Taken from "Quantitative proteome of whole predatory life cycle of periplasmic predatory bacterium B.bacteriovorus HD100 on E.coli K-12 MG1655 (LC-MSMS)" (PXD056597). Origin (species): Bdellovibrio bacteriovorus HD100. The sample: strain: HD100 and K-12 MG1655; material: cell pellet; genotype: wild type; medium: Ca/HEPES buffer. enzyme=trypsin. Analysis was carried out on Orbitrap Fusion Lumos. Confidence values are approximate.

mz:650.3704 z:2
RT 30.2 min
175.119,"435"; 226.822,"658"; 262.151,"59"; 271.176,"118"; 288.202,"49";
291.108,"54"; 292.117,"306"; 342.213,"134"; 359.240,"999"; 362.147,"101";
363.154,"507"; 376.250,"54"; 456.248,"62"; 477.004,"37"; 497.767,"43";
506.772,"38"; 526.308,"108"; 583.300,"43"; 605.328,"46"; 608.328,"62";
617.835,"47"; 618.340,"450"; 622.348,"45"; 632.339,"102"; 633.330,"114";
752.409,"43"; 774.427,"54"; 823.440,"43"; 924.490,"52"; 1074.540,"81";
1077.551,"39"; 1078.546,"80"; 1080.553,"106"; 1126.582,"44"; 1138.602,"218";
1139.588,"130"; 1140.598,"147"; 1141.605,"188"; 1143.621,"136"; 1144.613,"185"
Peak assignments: y1 175.119 | y2-NH3 271.176 | y4 526.308 | b6++ 456.248 | b1 376.250 | b5 774.427 | y8 924.490 | y2 288.202 | y6 752.409 | b7-H2O++ 497.767 | y7 823.440 | b7++ 506.772
Peptide candidates:
1) [TMTpro]-ATAPEHTIR: 0.99
Theoretical neutral mass: 1298.7267 Da | Mass error: -0.4 ppm | Matched intensity: 18% | Cleavages seen: 7 of 8 | Protein's organism: Bdellovibrio bacteriovorus | Precursor neutral mass: 1298.726 Da | Residues whose order the peaks leave open: P4-E5